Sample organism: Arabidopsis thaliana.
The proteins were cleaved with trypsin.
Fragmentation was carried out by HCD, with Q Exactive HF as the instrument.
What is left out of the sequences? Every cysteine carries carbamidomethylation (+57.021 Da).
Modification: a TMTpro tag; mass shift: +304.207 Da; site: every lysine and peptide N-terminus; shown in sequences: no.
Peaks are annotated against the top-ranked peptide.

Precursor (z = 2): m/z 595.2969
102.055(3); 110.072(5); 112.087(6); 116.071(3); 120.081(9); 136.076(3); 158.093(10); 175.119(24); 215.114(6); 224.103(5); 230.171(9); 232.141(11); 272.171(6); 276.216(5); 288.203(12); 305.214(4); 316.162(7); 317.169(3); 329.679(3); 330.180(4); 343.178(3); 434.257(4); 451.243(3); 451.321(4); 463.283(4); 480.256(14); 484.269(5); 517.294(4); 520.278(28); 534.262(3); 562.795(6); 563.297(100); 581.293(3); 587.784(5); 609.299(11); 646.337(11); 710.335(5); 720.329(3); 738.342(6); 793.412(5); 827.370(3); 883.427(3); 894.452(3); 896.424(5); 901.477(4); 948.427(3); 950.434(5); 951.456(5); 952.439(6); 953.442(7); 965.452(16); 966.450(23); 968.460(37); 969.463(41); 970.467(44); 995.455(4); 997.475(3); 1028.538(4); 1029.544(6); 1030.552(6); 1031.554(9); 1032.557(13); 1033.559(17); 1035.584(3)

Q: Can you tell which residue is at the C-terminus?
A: R = arginine.

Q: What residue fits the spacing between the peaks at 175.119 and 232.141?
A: The gap equals 57.022 and corresponds to glycine (G), which has a residue mass of 57.021.

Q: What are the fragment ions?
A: y1 +R (175.119), y2 +G (232.141), y4 +FT (480.256), y5 +E (609.299), y6 +E (738.342), b2 +M(ox)E (581.293), b3 +E (710.335), y1-NH3 (158.093), y2-NH3 (215.114), y3-NH3 (316.162), y6-H2O (720.329), b2-CH4SO (517.294), b3-CH4SO (646.337), b5-CH4SO (894.452), precursor-CH4SO^2 (563.297), Imm-E (102.055), Imm-R-NH3 (112.087), Imm-F (120.081), tag ion (305.214)

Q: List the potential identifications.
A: M(ox)EEFTGR (confidence 0.99)

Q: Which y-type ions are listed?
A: y1, y2, y4, y5 and y6.